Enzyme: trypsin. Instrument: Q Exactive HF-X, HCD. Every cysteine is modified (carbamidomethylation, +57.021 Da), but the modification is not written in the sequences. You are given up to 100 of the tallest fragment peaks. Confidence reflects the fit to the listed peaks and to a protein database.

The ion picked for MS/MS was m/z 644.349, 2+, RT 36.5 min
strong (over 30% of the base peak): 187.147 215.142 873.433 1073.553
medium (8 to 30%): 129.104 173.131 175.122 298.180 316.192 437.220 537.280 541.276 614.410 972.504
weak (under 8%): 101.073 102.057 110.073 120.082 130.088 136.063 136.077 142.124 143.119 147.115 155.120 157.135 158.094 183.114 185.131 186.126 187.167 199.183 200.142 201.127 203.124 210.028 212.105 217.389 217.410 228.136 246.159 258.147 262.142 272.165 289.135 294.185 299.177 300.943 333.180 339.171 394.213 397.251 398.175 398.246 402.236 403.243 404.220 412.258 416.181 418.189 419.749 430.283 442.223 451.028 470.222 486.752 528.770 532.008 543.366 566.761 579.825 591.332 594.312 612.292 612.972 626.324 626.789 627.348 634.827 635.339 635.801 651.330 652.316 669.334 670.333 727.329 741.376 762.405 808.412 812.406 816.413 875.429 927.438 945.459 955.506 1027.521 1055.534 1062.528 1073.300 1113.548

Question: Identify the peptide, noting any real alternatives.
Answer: TITVGFQHAADK (near certain, 99%)

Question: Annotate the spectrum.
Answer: Q immonium at 101.07, H immonium at 110.07, F immonium at 120.08, y1-H2O at 129.10, y1-NH3 at 130.09, y1 at 147.12, internal TV-CO at 173.13, internal TV-H2O at 183.11, a2 at 187.15, internal TV at 201.13, b2 at 215.14, internal TVG at 258.15, y2 at 262.14, b3-H2O at 298.18, b3 at 316.19, y3 at 333.18, b4-H2O at 397.25, y4 at 404.22, y8++ at 437.22, internal GFQH at 470.22, y9++ at 486.75, y10-NH3++ at 528.77, y10++ at 537.28, y5 at 541.28, precursor-H2O++ at 635.34, y6-H2O at 651.33, y6-NH3 at 652.32, y6 at 669.33, y7 at 816.41, y8 at 873.43, b9 at 955.51, y9 at 972.50, y10-H2O at 1055.53, y10 at 1073.55

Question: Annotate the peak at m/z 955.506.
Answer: The signal at m/z 955.506 is annotated b9: the first 9 residues (TITVGFQHA), charge 1+.

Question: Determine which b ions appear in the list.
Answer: b2, b3 and b9.

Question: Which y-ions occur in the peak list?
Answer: y1, y2, y3, y4, y5, y6, y7, y8, y9 and y10.